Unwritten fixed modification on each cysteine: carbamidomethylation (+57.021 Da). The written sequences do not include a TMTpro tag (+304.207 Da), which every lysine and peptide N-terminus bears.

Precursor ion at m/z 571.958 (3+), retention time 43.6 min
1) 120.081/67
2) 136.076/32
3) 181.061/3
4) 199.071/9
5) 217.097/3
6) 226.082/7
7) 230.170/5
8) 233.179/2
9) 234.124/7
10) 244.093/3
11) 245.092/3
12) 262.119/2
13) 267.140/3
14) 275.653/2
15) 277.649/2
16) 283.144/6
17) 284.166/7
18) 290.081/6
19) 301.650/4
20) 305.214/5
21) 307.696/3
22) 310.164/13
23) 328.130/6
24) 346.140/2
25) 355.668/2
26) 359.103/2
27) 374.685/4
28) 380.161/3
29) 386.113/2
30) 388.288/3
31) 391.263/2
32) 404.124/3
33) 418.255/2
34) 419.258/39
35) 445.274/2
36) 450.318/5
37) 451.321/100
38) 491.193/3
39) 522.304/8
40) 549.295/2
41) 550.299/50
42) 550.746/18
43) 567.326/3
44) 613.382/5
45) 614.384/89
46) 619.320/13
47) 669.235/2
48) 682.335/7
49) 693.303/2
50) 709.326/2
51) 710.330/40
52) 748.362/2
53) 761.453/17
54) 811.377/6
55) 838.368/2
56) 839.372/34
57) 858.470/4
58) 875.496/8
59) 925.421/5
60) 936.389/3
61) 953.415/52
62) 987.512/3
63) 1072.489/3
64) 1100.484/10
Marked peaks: 451.321 [y1 +K]; 614.384 [y2 +Y]; 307.696 [y2²⁺]; 761.453 [y3 +F]; 875.496 [y4 +N]; 419.258 [b1 +N]; 550.299 [b2 +M]; 710.330 [b3 +C]; 839.372 [b4 +E]; 953.415 [b5 +N]; 1100.484 [b6 +F]; 858.470 [y4-NH3]; 987.512 [y5-NH3]; 693.303 [b3-NH3]; 936.389 [b5-NH3]; 391.263 [a1]; 522.304 [a2]; 682.335 [a3]; 811.377 [a4]; 925.421 [a5]; 1072.489 [a6]; 226.082 [internal-EN-H2O]; 234.124 [internal-NF-CO]; 244.093 [internal-EN]; 262.119 [internal-NF]; 290.081 [internal-CE]; 386.113 [internal-CEN-H2O]; 404.124 [internal-CEN]; 120.081 [imm. F]; 136.076 [imm. Y]; 305.214 [cleaved tag]
What it could be:
1. NMCENFYK	0.99
PTMs: only the fixed ones
Calculated mass: 1712.8511 Da
Bonds covered: 7 of 7
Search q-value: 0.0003
Order not shown by the fragments: none

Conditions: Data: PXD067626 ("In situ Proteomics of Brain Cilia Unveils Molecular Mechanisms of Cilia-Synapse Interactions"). Source species: Mus musculus. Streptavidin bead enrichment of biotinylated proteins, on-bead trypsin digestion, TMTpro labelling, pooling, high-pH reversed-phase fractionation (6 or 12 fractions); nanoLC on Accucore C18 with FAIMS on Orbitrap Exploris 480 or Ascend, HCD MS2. Proteolytic enzyme: trypsin. Fragmented using HCD.